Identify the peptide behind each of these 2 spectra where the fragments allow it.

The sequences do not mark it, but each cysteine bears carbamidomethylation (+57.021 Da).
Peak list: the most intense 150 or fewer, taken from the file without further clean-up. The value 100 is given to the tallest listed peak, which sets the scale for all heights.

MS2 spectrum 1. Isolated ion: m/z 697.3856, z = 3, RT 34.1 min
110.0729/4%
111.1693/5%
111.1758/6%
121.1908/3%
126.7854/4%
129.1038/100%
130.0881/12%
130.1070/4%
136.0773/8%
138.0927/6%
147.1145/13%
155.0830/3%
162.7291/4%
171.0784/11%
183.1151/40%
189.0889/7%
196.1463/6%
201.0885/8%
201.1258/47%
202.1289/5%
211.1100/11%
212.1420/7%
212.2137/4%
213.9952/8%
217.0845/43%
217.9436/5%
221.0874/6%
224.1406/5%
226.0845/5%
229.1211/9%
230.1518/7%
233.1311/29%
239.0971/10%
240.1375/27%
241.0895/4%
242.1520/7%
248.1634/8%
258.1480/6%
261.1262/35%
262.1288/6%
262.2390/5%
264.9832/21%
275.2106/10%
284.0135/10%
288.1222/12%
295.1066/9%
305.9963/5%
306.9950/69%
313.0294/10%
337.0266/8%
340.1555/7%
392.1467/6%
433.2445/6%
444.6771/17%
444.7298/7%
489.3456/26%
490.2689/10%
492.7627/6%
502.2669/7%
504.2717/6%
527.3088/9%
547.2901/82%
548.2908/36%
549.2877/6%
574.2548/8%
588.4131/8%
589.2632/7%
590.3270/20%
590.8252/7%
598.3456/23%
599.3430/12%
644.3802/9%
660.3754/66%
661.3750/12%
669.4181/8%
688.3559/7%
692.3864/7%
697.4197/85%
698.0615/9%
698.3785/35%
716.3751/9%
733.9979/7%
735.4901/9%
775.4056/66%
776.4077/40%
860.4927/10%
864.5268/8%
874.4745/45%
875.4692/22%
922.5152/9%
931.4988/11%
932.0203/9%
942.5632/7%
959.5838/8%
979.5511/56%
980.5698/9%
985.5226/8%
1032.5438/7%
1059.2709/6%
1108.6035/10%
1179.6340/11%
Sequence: VEKKTKPYIQ(+0.98)VDIGGGQTK
P(correct): 0.55
Next best: VEKKTKPYIQVDIGGGQTK picked at isotope +1 (0.30)
A deamidated peptide is hard to tell from a heavier isotope of the unmodified one.
Observed mass: 2089.135 Da
Ions assigned for the first candidate: 147.1145 (y1), 248.1634 (y2), 433.2445 (y4), 490.2689 (y5), 547.2901 (y6), 660.3754 (y7), 775.4056 (y8), 874.4745 (y9), 502.2669 (y10++), 229.1211 (b2), 129.1038 (y1-H2O), 130.0881 (y1-NH3), 230.1518 (y2-H2O), 211.1100 (b2-H2O), 201.1258 (a2), 136.0773 (Imm-Y), 130.1070 (y1-H2O isotope), 202.1289 (a2 isotope), 548.2908 (y6 isotope), 661.3750 (y7 isotope), 776.4077 (y8 isotope)

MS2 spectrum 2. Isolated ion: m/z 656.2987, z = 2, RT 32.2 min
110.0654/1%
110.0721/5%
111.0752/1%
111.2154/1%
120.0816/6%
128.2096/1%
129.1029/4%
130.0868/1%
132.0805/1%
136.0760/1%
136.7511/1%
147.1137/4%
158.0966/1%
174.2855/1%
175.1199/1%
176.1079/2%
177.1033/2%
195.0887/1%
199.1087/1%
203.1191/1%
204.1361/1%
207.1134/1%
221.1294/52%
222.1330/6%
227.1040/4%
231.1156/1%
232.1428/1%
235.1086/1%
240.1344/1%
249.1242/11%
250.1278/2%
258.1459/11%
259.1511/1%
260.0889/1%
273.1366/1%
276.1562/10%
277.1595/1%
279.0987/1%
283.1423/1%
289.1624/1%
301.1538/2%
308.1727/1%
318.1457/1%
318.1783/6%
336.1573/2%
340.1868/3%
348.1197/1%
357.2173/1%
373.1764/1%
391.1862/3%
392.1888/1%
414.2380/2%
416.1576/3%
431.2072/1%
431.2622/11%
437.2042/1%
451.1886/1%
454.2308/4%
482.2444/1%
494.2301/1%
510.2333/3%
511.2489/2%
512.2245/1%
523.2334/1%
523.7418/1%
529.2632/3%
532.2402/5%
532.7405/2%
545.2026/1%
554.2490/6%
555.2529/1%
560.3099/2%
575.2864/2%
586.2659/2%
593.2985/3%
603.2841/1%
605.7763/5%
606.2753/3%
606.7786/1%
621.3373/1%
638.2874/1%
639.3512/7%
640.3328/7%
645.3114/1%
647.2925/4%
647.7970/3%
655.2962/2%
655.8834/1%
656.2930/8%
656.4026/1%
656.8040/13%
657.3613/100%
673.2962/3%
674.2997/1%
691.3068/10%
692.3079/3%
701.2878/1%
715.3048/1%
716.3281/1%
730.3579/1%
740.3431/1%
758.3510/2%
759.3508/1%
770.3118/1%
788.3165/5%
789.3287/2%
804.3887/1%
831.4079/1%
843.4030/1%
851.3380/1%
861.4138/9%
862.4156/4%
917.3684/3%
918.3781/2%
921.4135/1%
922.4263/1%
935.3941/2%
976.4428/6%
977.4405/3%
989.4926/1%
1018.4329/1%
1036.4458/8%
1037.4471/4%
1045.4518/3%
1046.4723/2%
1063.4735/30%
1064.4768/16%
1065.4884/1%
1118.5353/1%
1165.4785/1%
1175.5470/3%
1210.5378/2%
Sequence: TFSDGLHYDEK
P(correct): 0.99
Next best: none found
Explained intensity: 54%; Backbone bonds with an ion: 10 of 10; Observed mass: 1310.583 Da
Ions assigned: 147.1137 (y1), 276.1562 (y2), 391.1862 (y3), 554.2490 (y4), 691.3068 (y5), 804.3887 (y6), 861.4138 (y7), 431.2072 (y7++), 976.4428 (y8), 1063.4735 (y9), 532.2402 (y9++), 1210.5378 (y10), 605.7763 (y10++), 249.1242 (b2), 336.1573 (b3), 451.1886 (b4), 758.3510 (b7), 921.4135 (b8), 1036.4458 (b9), 1165.4785 (b10), 129.1029 (y1-H2O), 130.0868 (y1-NH3), 258.1459 (y2-H2O), 373.1764 (y3-H2O), 673.2962 (y5-H2O), 843.4030 (y7-H2O), 1045.4518 (y9-H2O), 523.2334 (y9-H2O++), 231.1156 (b2-H2O), 318.1457 (b3-H2O), 603.2841 (b6-H2O), 740.3431 (b7-H2O), 1018.4329 (b9-H2O), 221.1294 (a2), 730.3579 (a7), 647.2925 (precursor-H2O++), 207.1134 (int. FS-CO), 235.1086 (int. FS), 260.0889 (int. SDG), 279.0987 (int. YD), 308.1727 (int. GLH), 416.1576 (int. HYD), 545.2026 (int. HYDE), 110.0721 (Imm-H), 120.0816 (Imm-F), 136.0760 (Imm-Y), 111.0752 (Imm-H isotope), 222.1330 (a2 isotope), 250.1278 (b2 isotope), 259.1511 (y2-H2O isotope), 277.1595 (y2 isotope), 392.1888 (y3 isotope), 532.7405 (y9++ isotope), 555.2529 (y4 isotope), 606.2753 (y10++ isotope), 606.7786 (y10++ 2nd isotope), 647.7970 (precursor-H2O++ isotope), 674.2997 (y5-H2O isotope), 692.3079 (y5 isotope), 759.3508 (b7 isotope), 862.4156 (y7 isotope), 977.4405 (y8 isotope), 1037.4471 (b9 isotope), 1064.4768 (y9 isotope), 1065.4884 (y9 2nd isotope)

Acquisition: Taxonomy: Homo sapiens. Note that fragmentation was by HCD.